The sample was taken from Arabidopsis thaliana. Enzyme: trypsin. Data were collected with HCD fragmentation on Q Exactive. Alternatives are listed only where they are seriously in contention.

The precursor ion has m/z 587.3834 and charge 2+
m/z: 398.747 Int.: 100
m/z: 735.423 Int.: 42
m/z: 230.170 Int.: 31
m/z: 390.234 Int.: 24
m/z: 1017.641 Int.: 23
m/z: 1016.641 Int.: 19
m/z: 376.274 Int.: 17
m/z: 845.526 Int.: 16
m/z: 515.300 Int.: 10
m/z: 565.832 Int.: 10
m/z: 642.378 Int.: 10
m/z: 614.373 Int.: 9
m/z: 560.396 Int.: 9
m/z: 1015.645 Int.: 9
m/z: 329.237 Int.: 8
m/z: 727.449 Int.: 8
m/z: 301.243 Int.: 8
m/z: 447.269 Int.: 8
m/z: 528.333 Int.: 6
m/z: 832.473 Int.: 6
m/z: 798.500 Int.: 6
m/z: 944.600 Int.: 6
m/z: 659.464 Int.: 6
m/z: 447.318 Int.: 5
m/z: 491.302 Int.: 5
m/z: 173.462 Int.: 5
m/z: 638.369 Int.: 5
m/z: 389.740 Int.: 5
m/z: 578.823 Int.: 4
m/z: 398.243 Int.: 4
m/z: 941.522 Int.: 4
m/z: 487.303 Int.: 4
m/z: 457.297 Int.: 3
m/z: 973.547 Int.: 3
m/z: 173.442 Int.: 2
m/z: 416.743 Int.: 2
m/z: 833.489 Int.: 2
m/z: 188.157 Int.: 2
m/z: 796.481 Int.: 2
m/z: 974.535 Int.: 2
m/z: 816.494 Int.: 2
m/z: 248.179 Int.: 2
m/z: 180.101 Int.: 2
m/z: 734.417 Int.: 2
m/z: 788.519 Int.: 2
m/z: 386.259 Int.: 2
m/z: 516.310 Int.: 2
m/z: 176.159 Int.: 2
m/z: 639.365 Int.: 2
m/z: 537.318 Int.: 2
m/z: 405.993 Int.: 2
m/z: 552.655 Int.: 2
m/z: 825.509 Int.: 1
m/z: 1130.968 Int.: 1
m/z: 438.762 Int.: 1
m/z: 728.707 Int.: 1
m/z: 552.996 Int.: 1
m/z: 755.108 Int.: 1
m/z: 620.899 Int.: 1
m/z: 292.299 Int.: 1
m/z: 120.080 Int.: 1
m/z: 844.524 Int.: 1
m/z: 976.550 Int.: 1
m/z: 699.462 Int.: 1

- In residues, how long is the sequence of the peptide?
  Length: 7 residues.

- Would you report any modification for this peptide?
  Yes, the peptide carries a TMT 6/10/11-plex tag on the N-terminus and a TMT 6/10/11-plex tag on K7.

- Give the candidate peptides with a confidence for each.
  #1 [TMT6plex]-VGEVIAK[TMT6plex], 0.99

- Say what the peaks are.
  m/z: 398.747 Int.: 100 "unassigned"
m/z: 735.423 Int.: 42 "unassigned"
m/z: 230.170 Int.: 31 "intact tag"
m/z: 390.234 Int.: 24 "unassigned"
m/z: 1017.641 Int.: 23 "unassigned"
m/z: 1016.641 Int.: 19 "unassigned"
m/z: 376.274 Int.: 17 "y1"
m/z: 845.526 Int.: 16 "y6"
m/z: 515.300 Int.: 10 "b3"
m/z: 565.832 Int.: 10 "unassigned"
m/z: 642.378 Int.: 10 "unassigned"
m/z: 614.373 Int.: 9 "b4"
m/z: 560.396 Int.: 9 "y3"
m/z: 1015.645 Int.: 9 "unassigned"
m/z: 329.237 Int.: 8 "b1"
m/z: 727.449 Int.: 8 "b5"
m/z: 301.243 Int.: 8 "a1"
m/z: 447.269 Int.: 8 "unassigned"
m/z: 528.333 Int.: 6 "unassigned"
m/z: 832.473 Int.: 6 "unassigned"
m/z: 798.500 Int.: 6 "b6"
m/z: 944.600 Int.: 6 "unassigned"
m/z: 659.464 Int.: 6 "y4"
m/z: 447.318 Int.: 5 "y2"
m/z: 491.302 Int.: 5 "unassigned"
m/z: 173.462 Int.: 5 "unassigned"
m/z: 638.369 Int.: 5 "unassigned"
m/z: 389.740 Int.: 5 "unassigned"
m/z: 578.823 Int.: 4 "unassigned"
m/z: 398.243 Int.: 4 "unassigned"
m/z: 941.522 Int.: 4 "unassigned"
m/z: 487.303 Int.: 4 "a3"
m/z: 457.297 Int.: 3 "unassigned"
m/z: 973.547 Int.: 3 "unassigned"
m/z: 173.442 Int.: 2 "unassigned"
m/z: 416.743 Int.: 2 "unassigned"
m/z: 833.489 Int.: 2 "unassigned"
m/z: 188.157 Int.: 2 "unassigned"
m/z: 796.481 Int.: 2 "unassigned"
m/z: 974.535 Int.: 2 "unassigned"
m/z: 816.494 Int.: 2 "unassigned"
m/z: 248.179 Int.: 2 "unassigned"
m/z: 180.101 Int.: 2 "unassigned"
m/z: 734.417 Int.: 2 "unassigned"
m/z: 788.519 Int.: 2 "y5"
m/z: 386.259 Int.: 2 "b2"
m/z: 516.310 Int.: 2 "unassigned"
m/z: 176.159 Int.: 2 "unassigned"
m/z: 639.365 Int.: 2 "unassigned"
m/z: 537.318 Int.: 2 "unassigned"
m/z: 405.993 Int.: 2 "unassigned"
m/z: 552.655 Int.: 2 "unassigned"
m/z: 825.509 Int.: 1 "unassigned"
m/z: 1130.968 Int.: 1 "unassigned"
m/z: 438.762 Int.: 1 "unassigned"
m/z: 728.707 Int.: 1 "unassigned"
m/z: 552.996 Int.: 1 "unassigned"
m/z: 755.108 Int.: 1 "unassigned"
m/z: 620.899 Int.: 1 "unassigned"
m/z: 292.299 Int.: 1 "unassigned"
m/z: 120.080 Int.: 1 "unassigned"
m/z: 844.524 Int.: 1 "unassigned"
m/z: 976.550 Int.: 1 "unassigned"
m/z: 699.462 Int.: 1 "a5"